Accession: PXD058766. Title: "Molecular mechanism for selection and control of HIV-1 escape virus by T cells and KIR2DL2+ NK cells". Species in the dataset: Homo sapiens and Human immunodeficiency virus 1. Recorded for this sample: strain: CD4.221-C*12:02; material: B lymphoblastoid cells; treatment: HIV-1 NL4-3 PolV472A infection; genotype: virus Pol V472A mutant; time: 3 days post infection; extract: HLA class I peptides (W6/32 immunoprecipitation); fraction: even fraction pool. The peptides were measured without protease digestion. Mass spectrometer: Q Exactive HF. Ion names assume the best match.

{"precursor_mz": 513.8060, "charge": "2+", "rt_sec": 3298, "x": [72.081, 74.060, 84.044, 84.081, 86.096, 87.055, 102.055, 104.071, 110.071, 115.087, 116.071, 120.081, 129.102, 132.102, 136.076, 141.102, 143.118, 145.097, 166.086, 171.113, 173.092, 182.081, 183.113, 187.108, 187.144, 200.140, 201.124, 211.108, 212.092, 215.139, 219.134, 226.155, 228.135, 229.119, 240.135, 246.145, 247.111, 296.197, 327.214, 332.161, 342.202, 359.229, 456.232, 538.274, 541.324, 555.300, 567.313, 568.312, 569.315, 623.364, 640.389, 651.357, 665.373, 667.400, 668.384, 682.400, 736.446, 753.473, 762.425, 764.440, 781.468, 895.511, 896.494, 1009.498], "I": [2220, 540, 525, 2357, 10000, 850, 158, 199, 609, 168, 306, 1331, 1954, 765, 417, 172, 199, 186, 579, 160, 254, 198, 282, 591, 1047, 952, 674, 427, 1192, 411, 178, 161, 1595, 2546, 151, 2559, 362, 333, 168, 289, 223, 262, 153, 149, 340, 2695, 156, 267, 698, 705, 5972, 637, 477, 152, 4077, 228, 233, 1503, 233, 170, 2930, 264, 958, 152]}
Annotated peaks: y1 (132.102) | y2 (246.145) | y3 (359.229) | b2 (171.113) | b3 (327.214) | b5 (555.300) | b6 (668.384) | b7 (781.468) | b8 (895.511) | y2-H2O (228.135) | y2-NH3 (229.119) | y3-NH3 (342.202) | b5-NH3 (538.274) | b6-NH3 (651.357) | b7-NH3 (764.440) | a2 (143.118) | a6 (640.389) | a7 (753.473) | internal-ARNN (456.232) | Imm-V (72.081) | Imm-L/I (86.096) | Imm-N (87.055)
Best match: VARNNILNL (prob. 95%)
Formula: C44H79N15O13
Monoisotopic mass: 1025.5982 Da
Error: -0.7 ppm
Bond coverage: 6 of 8
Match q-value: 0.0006
Taxon: Homo sapiens